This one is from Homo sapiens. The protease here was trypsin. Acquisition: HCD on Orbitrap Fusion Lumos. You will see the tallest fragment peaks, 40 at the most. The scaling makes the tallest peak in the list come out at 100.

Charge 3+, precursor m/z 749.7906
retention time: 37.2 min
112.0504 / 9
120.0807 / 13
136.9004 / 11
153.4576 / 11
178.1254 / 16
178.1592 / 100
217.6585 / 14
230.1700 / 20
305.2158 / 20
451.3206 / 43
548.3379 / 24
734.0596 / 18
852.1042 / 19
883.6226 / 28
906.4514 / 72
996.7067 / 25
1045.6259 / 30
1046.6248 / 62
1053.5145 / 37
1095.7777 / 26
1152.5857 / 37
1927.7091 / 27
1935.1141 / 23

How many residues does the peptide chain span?
It contains 12 residues.

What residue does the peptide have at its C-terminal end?
That is lysine (K).

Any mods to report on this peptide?
Yes, it has a TMTpro tag on the N-terminus, a TMTpro tag on K11 and a TMTpro tag on K12.

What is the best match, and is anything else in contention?
(+304.21)-TAAENDFVVLK(+304.21)K(+304.21) [0.99]

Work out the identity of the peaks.
| m/z | ion |
|---|---|
| 906.4514 | b6 |
| 451.3206 | y1 |
| 1152.5857 | b8 |
| 1053.5145 | b7 |
| 883.6226 | y2 |
| 1095.7777 | y4 |
| 996.7067 | y3 |
| 548.3379 | b3 |
| 305.2158 | whole tag |
| 120.0807 | immonium F |

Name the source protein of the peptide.
Keratin, type II cytoskeletal 4 (KRT4, P19013), residues 235 to 246.

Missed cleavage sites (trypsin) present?
Yes: after K11 (1 in all).